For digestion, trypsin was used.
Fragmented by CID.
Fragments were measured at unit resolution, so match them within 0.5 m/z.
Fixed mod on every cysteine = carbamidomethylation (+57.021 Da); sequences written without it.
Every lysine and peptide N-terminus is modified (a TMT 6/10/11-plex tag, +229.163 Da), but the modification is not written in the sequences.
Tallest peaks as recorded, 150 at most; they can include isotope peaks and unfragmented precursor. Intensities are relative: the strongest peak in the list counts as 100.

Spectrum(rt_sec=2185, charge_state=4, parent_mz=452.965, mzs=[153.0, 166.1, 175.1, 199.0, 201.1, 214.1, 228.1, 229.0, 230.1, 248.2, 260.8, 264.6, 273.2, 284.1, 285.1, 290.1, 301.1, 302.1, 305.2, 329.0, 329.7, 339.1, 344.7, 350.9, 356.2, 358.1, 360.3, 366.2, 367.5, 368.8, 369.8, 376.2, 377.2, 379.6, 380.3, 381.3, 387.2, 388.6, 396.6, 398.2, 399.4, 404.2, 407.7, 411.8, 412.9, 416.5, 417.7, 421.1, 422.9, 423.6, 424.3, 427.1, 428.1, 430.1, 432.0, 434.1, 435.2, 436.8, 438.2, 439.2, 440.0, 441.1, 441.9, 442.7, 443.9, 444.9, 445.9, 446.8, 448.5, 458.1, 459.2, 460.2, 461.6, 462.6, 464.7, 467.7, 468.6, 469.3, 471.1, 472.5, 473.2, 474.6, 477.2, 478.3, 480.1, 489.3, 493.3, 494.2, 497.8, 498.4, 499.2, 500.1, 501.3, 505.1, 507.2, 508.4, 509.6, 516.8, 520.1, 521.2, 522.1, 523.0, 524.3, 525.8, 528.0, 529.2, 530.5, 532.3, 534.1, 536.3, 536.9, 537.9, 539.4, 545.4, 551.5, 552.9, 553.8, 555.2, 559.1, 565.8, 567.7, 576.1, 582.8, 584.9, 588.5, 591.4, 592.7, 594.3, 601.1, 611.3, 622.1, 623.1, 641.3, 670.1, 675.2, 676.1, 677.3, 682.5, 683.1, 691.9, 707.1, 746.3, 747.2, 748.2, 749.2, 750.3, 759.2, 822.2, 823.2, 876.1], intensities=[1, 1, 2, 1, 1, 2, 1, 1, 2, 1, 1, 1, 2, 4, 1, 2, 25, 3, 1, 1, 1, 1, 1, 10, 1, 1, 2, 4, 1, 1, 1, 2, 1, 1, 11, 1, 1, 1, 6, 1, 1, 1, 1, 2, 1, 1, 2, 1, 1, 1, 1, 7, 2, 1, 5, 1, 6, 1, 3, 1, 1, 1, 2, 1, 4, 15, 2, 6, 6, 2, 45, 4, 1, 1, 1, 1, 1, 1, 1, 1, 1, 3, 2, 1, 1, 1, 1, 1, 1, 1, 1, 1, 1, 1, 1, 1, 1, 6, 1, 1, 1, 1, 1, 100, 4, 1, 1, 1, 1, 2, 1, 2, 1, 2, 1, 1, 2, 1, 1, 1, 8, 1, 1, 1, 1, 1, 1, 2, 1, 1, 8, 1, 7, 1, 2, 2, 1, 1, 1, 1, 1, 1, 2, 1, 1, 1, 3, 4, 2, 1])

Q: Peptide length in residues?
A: 12 amino acid residues.

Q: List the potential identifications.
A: NDYHPMFFTHDR
Confidence: almost certain
Alternative assignments: none

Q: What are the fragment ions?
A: 350.9 [y8 3+] | 380.3 [b4 2+] | 411.8 [y6 2+] | 427.1 [y3] | 428.1 [y3 M+1] | 444.9 [y10-H2O 3+] | 459.2 [b2] | 460.2 [b2 M+1] | 477.2 [y7 2+] | 525.8 [y8 2+] | 528.0 [y4] | 529.2 [y4 M+1] | 567.7 [b7 2+] | 622.1 [b3] | 623.1 [b3 M+1] | 641.3 [b8 2+] | 759.2 [b4] | 822.2 [y6] | 823.2 [y6 M+1]

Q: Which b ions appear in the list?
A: b2, b3, b4, b7 and b8.

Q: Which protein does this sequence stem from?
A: Engulfment and cell motility protein 2 (Elmo2, Q8BHL5), residues 444 to 455.

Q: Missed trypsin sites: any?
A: No missed sites.

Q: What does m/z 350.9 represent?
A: Peak m/z 350.9 -> y8 3+: the last 8 residues (PMFFTHDR), charge 3+.